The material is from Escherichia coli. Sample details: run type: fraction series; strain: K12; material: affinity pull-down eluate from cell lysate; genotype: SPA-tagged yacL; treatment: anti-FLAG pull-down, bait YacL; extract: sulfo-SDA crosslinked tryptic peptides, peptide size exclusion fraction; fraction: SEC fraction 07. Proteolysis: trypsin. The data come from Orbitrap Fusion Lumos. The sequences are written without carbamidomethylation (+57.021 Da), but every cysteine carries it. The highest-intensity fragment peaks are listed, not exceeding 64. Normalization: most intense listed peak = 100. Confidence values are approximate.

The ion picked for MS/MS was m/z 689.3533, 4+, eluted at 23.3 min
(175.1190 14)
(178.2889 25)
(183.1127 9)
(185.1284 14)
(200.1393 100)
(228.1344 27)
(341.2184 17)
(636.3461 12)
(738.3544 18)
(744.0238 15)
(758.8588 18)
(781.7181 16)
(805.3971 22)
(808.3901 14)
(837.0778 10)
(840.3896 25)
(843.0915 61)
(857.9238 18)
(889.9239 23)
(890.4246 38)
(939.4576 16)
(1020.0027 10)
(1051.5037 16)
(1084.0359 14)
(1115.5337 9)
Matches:
  NILAIQSHVVYGHAGNSAAEFPM(+15.99)RR	90%
Mods: oxidation on M23
Precursor error: +0.8 ppm
Intensity explained: 82%
Cleavages seen: 10 of 24
Taxon: Escherichia coli
Order not fixed by the main ion series: N1-I2, S7-H8, G12-R24
Fragment matches:
175.1190 y1
758.8588 y14++
840.3896 y15++
889.9239 y16++
939.4576 y17++
1051.5037 y19++
1115.5337 y20++
744.0238 y20+++
781.7181 y21+++
805.3971 y22+++
843.0915 y23+++
228.1344 b2
341.2184 b3
808.3901 y15-CH4SO++
857.9238 y16-CH4SO++
200.1393 a2
185.1284 internal-LA
890.4246 y16++ 13C